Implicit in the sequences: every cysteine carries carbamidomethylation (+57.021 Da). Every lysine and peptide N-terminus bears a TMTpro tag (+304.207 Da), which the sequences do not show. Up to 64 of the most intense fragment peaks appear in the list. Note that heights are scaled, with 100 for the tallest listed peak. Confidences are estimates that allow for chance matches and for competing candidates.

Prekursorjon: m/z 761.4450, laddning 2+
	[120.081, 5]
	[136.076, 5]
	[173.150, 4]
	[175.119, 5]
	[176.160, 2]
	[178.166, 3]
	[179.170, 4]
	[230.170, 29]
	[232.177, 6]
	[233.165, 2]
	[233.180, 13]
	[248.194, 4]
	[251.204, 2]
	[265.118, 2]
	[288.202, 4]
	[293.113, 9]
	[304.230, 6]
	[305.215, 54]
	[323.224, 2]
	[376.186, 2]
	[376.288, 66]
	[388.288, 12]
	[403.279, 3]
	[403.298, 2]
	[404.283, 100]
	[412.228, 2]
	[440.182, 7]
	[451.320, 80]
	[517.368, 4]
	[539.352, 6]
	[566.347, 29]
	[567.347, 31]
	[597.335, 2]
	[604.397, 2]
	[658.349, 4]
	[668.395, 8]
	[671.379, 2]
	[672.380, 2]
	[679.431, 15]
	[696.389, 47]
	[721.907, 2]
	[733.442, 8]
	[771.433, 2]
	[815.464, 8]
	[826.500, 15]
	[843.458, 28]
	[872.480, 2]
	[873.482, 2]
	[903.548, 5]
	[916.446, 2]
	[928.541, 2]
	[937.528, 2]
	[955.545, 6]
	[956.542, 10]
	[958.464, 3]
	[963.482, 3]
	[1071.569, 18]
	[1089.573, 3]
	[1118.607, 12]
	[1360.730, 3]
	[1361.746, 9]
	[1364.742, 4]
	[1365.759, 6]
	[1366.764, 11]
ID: VYEFLDK 99%
Mods: only the fixed ones
Molecular formula: C60[13C]14H114N10[15N]4O19
Mass error: +1.2 ppm
Intensity explained: 75%
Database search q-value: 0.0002
Protein's organism: Rattus norvegicus
Neutral mass: 1520.875 Da
Fragment matches: 120.08 is imm(F), 136.08 is imm(Y), 265.12 is int YE-CO, 293.11 is int YE, 305.22 is tag ion, 376.19 is int FLD, 376.29 is a1, 404.28 is b1, 440.18 is int YEF, 451.32 is y1, 539.35 is a2, 566.35 is y2, 567.35 is b2, 668.40 is a3, 679.43 is y3, 696.39 is b3, 815.46 is a4, 826.50 is y4, 843.46 is b4, 928.54 is a5, 937.53 is y5-H2O, 955.55 is y5, 956.54 is b5, 1071.57 is b6, 1118.61 is y6

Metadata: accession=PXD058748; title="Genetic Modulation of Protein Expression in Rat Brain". Origin (species): Rattus norvegicus. Proteins were subjected to digestion with trypsin. These are HCD spectra acquired on Orbitrap Fusion.